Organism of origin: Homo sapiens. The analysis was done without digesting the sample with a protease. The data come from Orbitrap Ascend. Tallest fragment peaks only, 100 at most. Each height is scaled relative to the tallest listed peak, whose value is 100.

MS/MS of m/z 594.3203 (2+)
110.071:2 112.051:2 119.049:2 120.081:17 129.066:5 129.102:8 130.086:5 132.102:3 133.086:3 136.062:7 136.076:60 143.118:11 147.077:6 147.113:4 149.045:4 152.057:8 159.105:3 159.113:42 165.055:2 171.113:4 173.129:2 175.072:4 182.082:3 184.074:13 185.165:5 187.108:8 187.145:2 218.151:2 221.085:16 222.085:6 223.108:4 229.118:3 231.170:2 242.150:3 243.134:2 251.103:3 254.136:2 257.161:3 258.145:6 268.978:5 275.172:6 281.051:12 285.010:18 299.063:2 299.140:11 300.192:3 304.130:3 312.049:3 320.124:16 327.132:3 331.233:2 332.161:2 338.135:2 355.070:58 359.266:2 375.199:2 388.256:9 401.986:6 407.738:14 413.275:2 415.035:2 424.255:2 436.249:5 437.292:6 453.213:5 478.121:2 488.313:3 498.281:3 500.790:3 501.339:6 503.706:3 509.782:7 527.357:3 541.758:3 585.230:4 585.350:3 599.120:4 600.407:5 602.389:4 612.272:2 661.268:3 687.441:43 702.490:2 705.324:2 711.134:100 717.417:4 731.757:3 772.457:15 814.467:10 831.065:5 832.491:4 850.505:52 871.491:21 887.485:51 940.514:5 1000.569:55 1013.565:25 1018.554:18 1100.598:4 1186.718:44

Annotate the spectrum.
m/z 147.113: y1
m/z 275.172: y2
m/z 388.256: y3
m/z 501.339: y4
m/z 600.407: y5
m/z 687.441: y6
m/z 850.505: y7
m/z 1013.565: y8
m/z 1100.598: y9
m/z 175.072: b2
m/z 338.135: b3
m/z 129.102: y1-H2O
m/z 130.086: y1-NH3
m/z 257.161: y2-H2O
m/z 258.145: y2-NH3
m/z 832.491: y7-H2O
m/z 498.281: y8-H2O++
m/z 320.124: b3-H2O
m/z 147.077: a2
m/z 300.192: internal-SVL
m/z 413.275: internal-SVLL
m/z 136.076: Y immonium

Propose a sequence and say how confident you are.
1. SSYYSVLLQK (99%)

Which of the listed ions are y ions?
y1, y2, y3, y4, y5, y6, y7, y8 and y9.